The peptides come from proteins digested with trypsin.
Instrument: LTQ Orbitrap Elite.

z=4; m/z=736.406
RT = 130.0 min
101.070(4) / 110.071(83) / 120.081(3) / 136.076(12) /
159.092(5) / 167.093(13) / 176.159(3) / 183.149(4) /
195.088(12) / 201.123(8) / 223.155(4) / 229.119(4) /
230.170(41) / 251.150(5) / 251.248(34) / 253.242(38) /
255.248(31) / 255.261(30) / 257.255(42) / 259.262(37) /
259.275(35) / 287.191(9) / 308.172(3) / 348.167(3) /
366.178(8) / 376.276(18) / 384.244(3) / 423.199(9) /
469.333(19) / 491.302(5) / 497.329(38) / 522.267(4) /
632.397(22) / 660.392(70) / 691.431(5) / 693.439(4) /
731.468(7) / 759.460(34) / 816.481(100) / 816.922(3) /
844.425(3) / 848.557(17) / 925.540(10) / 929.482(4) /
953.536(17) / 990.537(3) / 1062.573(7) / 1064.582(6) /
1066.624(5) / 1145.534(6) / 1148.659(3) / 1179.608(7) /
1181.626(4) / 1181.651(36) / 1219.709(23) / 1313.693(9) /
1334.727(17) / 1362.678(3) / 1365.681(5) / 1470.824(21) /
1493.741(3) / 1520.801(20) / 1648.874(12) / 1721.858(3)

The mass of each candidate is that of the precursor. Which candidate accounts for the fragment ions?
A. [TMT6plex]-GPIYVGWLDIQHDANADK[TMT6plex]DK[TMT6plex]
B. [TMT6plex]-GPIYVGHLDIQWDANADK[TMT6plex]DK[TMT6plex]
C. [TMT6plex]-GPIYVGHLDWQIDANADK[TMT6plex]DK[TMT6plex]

[TMT6plex]-GPIYVGHLDIQWDANADK[TMT6plex]DK[TMT6plex], listed as B. Matched b and y fragment ions: 12 for A, 17 for B and 15 for C.

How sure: 0.99
Peak annotations: 101.070 (imm(Q)), 110.071 (imm(H)), 136.076 (imm(Y)), 159.092 (imm(W)), 167.093 (int GH-CO), 195.088 (int GH), 201.123 (int LD-CO), 223.155 (int HL-CO), 229.119 (int LD), 230.170 (tag ion), 251.150 (int HL), 287.191 (b1), 308.172 (int GHL), 366.178 (int HLD), 376.276 (y1), 384.244 (b2), 423.199 (int GHLD), 469.333 (a3), 491.302 (y2), 497.329 (b3), 632.397 (a4), 660.392 (b4), 731.468 (a5), 759.460 (b5), 816.481 (b6), 848.557 (y3), 925.540 (a7), 953.536 (b7), 1066.624 (b8), 1148.659 (y6), 1181.651 (b9), 1219.709 (y7), 1334.727 (y8), 1520.801 (y9), 1648.874 (y10)